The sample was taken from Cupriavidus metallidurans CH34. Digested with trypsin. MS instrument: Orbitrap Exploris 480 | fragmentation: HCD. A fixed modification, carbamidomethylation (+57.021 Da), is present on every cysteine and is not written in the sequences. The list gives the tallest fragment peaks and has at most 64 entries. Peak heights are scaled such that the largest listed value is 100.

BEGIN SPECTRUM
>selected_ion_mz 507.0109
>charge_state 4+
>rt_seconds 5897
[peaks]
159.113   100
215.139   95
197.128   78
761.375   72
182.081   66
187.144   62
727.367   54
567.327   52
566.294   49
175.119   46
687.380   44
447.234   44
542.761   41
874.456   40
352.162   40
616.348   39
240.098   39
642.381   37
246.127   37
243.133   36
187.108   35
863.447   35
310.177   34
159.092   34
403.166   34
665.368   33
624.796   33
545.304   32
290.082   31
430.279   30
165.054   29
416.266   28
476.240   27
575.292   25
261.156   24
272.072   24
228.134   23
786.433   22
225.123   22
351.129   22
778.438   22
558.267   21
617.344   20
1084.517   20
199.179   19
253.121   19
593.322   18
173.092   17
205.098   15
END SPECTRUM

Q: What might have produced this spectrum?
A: TLVHDVIYDELCHGVVR (99%)

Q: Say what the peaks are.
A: y1 = 175.119; a2 = 187.144; b2-H2O = 197.128; b2 = 215.139; internal VHD = 352.162; internal ELC = 403.166; y4 = 430.279; y8-H2O++ = 476.240; y9++ = 542.761; b5 = 566.294; y5 = 567.327; b6 = 665.368; y6 = 727.367; b7 = 778.438; y9 = 1084.517

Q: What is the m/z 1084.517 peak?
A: Peak m/z 1084.517 -> y9: the last 9 residues (DELCHGVVR), charge 1+.